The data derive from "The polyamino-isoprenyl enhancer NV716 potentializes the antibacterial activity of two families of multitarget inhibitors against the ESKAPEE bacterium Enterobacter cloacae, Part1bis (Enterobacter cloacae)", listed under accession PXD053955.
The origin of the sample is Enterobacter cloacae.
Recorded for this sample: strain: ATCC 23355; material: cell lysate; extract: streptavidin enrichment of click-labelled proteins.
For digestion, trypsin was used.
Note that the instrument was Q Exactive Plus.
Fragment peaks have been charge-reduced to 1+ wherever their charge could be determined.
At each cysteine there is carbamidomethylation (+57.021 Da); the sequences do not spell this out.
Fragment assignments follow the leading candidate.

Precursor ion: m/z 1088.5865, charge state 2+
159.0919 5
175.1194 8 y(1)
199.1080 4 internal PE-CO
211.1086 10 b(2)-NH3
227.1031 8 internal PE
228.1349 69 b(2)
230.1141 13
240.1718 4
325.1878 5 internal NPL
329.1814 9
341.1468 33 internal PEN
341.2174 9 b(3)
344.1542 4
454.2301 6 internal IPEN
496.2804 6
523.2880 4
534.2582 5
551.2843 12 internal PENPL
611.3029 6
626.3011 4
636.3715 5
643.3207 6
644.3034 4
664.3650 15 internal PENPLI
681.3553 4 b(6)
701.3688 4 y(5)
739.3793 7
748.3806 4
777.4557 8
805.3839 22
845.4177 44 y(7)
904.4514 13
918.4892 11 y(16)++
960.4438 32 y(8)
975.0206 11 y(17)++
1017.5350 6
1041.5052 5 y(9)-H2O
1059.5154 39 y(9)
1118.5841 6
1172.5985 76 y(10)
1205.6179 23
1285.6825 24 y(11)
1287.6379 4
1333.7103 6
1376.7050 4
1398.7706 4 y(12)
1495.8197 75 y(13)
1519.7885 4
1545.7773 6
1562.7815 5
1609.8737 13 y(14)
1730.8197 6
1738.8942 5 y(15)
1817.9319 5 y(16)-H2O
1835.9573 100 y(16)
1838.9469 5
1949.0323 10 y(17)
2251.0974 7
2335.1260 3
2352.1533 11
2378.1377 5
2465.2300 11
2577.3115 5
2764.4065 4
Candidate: VQIPENPLILVDGSSYLYR - very strong, 99%
Matched intensity: 72%; Bond coverage: 13 of 18; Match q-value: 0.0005; Neutral mass: 2175.158 Da; Residues whose order the peaks leave open: V1-Q2, G13-S14, S15-Y18